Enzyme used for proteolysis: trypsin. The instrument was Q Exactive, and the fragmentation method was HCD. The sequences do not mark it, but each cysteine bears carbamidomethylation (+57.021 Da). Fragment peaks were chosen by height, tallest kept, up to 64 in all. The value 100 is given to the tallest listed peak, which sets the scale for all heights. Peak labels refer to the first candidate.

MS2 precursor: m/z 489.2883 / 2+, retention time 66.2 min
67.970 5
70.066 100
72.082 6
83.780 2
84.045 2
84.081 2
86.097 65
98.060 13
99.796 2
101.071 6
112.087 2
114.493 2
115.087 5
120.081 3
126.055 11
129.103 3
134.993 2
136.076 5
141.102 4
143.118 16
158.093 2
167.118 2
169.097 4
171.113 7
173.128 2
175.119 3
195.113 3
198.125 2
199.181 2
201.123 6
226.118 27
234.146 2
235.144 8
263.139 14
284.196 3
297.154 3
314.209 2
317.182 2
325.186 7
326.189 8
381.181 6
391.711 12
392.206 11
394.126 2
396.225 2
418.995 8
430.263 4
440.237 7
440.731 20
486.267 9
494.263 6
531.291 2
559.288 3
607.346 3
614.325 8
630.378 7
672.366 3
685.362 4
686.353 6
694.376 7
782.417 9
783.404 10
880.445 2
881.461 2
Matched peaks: {"y2 +SK": 234.146, "y3 +M[+15.9949]": 381.181, "y4 +L": 494.263, "y5 +I": 607.346, "y6 +S": 694.376, "b2 +GL": 171.113, "b3 +L": 284.196, "y1-H2O": 129.103, "y3-CH4SO": 317.182, "y4-CH4SO": 430.263, "y6-CH4SO": 630.378, "a2": 143.118, "internal-LLS": 314.209, "K-NH3 immonium": 84.081, "L/I immonium": 86.097}
Top hit: GLLSILM[+15.9949]SK, probability 99%
Chemical formula: C43H80N10O13S; Calculated mass: 976.5627 Da; Mass error: -0.7 ppm; Matched intensity: 26%; Bond coverage: 6 of 8; Order not fixed by the main ion series: G1-L2, S8-K9